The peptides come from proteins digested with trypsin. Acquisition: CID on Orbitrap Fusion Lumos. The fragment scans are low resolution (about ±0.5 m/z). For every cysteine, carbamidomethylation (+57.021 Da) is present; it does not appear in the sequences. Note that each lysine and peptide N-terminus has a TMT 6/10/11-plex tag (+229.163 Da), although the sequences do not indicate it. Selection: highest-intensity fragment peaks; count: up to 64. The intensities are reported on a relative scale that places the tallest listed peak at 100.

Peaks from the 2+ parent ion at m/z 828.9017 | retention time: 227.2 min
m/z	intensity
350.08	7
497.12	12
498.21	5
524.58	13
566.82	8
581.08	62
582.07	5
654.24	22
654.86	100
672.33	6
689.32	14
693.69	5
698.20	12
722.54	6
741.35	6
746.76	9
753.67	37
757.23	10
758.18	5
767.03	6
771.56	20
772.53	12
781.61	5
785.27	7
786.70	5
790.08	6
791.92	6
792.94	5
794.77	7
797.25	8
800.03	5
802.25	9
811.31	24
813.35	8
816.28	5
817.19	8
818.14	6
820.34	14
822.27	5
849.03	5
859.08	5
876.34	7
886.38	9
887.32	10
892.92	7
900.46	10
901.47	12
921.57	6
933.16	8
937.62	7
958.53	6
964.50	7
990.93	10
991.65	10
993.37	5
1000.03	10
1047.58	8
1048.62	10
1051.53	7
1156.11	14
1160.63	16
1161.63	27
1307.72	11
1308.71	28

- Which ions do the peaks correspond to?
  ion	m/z
y3	350.08
y4	497.12
y4 isotope	498.21
b4-H2O	654.24
b4	672.33
b5-H2O	753.67
y6	757.23
y6 isotope	758.18
b5	771.56
b5 isotope	772.53
y7	886.38
b6	900.46
b7	1047.58
b8	1160.63
b9	1307.72

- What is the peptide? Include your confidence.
  QSNLVEM[Oxidation]IFSED
Match probability: 0.99

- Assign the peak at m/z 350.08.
  m/z 350.08 corresponds to y3, i.e. the last 3 residues (SED), charge 1+.

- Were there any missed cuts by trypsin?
  The peptide contains none.

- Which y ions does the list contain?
  y3, y4, y6 and y7.